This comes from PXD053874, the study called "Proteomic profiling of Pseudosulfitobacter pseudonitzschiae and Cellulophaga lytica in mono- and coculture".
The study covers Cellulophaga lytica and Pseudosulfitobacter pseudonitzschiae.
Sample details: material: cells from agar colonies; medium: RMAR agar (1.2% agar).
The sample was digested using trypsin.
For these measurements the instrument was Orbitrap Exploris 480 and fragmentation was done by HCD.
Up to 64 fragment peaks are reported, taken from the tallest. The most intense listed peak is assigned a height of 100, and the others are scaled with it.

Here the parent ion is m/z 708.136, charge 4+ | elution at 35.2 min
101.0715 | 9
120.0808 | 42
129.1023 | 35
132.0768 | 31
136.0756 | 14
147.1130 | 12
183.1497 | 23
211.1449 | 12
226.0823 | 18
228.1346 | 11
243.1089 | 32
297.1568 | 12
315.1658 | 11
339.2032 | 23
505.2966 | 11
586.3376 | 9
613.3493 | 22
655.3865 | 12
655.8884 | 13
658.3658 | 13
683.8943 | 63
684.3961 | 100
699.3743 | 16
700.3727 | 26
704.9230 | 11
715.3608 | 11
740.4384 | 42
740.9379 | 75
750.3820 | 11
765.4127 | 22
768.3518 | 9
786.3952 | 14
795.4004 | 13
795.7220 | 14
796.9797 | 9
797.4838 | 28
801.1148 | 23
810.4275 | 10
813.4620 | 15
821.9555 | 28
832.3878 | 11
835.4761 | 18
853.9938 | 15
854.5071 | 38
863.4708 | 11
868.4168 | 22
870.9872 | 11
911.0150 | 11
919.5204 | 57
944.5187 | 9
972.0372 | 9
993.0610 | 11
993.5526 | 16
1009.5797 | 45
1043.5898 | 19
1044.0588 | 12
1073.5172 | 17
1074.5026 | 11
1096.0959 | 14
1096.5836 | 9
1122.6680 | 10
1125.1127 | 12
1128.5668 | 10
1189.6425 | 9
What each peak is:
y1: 147.11
y5: 586.34
y6: 700.37
y7: 813.46
y9: 1009.58
y9++: 505.30
y10: 1122.67
y13++: 704.92
y15++: 835.48
y16++: 870.99
y17++: 919.52
y17+++: 613.35
y18++: 993.06
y19++: 1043.59
y20++: 1125.11
b2: 243.11
y1-H2O: 129.10
y17-NH3++: 911.02
b2-NH3: 226.08
int. QPL: 339.20
int. PLQYTF: 750.38
immonium Q: 101.07
immonium F: 120.08
immonium Y: 136.08
Match: NQPLQYTFPANFTGKLPVINGERPK
How sure: very high
Modified residues: none
Molecular formula: C130H201N35O36
Matched intensity: 37%
Backbone bonds with an ion: 14 of 24
Protein match: Phosphoribosylformylglycinamidine synthase (purL, F0RIM6)
Location: 960-984
Species: Cellulophaga lytica
Precursor neutral mass: 2828.515 Da